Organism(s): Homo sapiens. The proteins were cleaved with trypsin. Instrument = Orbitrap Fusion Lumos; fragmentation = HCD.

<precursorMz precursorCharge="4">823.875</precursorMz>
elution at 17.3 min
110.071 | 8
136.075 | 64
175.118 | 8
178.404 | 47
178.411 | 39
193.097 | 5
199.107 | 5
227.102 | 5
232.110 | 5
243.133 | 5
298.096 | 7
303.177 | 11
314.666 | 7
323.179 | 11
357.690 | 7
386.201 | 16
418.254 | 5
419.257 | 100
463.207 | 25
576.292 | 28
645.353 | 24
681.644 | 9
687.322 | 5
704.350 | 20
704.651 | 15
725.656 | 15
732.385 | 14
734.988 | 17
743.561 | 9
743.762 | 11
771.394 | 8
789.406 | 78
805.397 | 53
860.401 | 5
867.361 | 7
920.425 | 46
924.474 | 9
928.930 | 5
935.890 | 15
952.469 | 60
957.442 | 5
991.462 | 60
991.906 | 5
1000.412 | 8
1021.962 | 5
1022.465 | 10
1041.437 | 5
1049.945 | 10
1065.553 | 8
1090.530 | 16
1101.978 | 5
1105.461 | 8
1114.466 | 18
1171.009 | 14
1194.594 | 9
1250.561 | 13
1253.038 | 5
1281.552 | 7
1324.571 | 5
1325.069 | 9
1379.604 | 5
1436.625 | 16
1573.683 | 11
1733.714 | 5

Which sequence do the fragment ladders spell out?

The precursor ion (m/z 823.875, charge 4+) has a neutral mass of 3291.471 Da.

y ladder, read from the C-terminal end, beginning with water plus a proton (19.018):
y1 175.118: +156.100 = R
y? 303.177: +128.059 = a gap, perhaps Q, or A + G
y? 463.207: +160.030 = C(+57.02)
y? 576.292: +113.085 = L/I
y? 704.350: +128.058 = Q
y? 805.397: +101.047 = T
y? 920.425: +115.028 = D
y? 991.462: +71.037 = A
y? 1090.530: +99.068 = V
y? 1250.561: +160.031 = C(+57.02)
y? 1379.604: +129.043 = E
y? 1436.625: +57.021 = G
y? 1573.683: +137.058 = H
y? 1733.714: +160.031 = C(+57.02)
From the final y ion to the whole peptide (MH+): 1558.76 = a gap of unknown composition

b ladder from the N-terminus, baseline proton = 1.007:
b1 419.257: +418.250 = N with the terminal +304.21
b3 645.353: +226.096 = a gap, perhaps E + P
b4 732.385: +87.032 = S
b5 789.406: +57.021 = G
b6 952.469: +163.063 = Y
b7 1065.553: +113.084 = L/I
b8 1194.594: +129.041 = E

The complement of y 1733.714 lies 365.18 from b 1194.594: a gap of unknown composition

Result: [+304.2071]-N(226.096 Da)SGYLE(365.18 Da)C[+57.0215]HGEC[+57.0215]VADTQLC[+57.0215](128.059 Da)R, incomplete where a mass is shown. Leu and Ile weigh the same, so both are written L.

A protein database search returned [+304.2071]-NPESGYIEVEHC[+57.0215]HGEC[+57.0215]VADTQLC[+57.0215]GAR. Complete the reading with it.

226.096 Da is PE, whose residues add up to 226.095.
365.18 Da is VEH, whose residues add up to 365.170.
128.059 Da is GA, whose residues add up to 128.059.
The whole peptide comes to 3291.467 Da, against 3291.471 measured.

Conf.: confident
Ions assigned: Imm-H at 110.07, Imm-Y at 136.08, y1 at 175.12, internal PE-CO at 199.11, internal PE at 227.10, y4++ at 232.11, internal IE at 243.13, internal HC[+57.0215] at 298.10, y3 at 303.18, b1 at 419.26, y4 at 463.21, y5 at 576.29, b3 at 645.35, b15+++ at 681.64, y6-NH3 at 687.32, y6 at 704.35, b4 at 732.39, b16+++ at 734.99, b5-H2O at 771.39, b5 at 789.41, y7 at 805.40, b12++ at 860.40, y15++ at 867.36, y8 at 920.43, a6 at 924.47, b13++ at 928.93, y16++ at 935.89, b6 at 952.47, b14++ at 957.44, y9 at 991.46, y17-NH3++ at 991.91, y17++ at 1000.41, b15++ at 1021.96, b15++ 13C at 1022.47, y18-NH3++ at 1041.44, y18++ at 1049.95, b7 at 1065.55, y10 at 1090.53, b16++ at 1101.98, y19-H2O++ at 1105.46, y19++ at 1114.47, y20++ at 1171.01, b8 at 1194.59, y11 at 1250.56, y23++ at 1324.57, y23++ 13C at 1325.07, y12 at 1379.60, y13 at 1436.63, y14 at 1573.68, y15 at 1733.71